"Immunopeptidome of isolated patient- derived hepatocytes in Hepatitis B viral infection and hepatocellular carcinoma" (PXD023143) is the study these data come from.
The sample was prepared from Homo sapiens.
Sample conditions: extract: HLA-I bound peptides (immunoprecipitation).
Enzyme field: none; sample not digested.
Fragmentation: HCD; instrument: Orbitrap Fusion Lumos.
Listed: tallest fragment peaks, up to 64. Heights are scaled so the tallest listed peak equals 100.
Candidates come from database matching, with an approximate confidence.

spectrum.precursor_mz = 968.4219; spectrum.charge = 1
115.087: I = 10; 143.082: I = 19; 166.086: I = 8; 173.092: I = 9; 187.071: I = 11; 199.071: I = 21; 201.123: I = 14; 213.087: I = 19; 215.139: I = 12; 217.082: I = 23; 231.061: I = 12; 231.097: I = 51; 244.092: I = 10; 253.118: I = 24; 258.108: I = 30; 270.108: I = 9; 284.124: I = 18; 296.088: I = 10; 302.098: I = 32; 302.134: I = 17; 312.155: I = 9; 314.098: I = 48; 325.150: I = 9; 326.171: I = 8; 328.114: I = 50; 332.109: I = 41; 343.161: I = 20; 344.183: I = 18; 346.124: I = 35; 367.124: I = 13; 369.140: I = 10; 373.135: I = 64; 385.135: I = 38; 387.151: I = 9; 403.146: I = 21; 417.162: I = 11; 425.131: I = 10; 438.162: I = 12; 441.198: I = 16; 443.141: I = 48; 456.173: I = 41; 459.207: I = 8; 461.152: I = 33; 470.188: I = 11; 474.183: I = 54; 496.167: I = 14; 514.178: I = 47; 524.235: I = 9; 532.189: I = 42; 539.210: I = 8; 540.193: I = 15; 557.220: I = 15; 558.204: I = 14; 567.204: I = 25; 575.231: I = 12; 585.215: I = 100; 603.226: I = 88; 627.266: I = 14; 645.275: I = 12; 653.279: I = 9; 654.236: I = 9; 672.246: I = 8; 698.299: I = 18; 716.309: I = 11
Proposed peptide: AADDTEISF
ID confidence: 95%
Mods: none; Elemental formula: C41H61N9O18; Bonds covered: 7 of 8; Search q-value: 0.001; Protein match: Drebrin-like protein (DBNL, Q9UJU6); Protein positions: 384-392; Protein's organism: Homo sapiens; Order not shown by the fragments: none
Assigned peaks: 115.087 -> a2; 143.082 -> b2; 166.086 -> y1; 253.118 -> y2; 258.108 -> b3; 302.098 -> ADD internal; 314.098 -> DDT-H2O internal; 326.171 -> TEI-H2O internal; 328.114 -> DTE-H2O internal; 332.109 -> DDT internal; 344.183 -> TEI internal; 346.124 -> DTE internal; 373.135 -> b4; 403.146 -> ADDT internal; 456.173 -> b5-H2O; 459.207 -> DTEI internal; 461.152 -> DDTE internal; 474.183 -> b5; 575.231 -> a6; 585.215 -> b6-H2O; 603.226 -> b6; 698.299 -> b7-H2O; 716.309 -> b7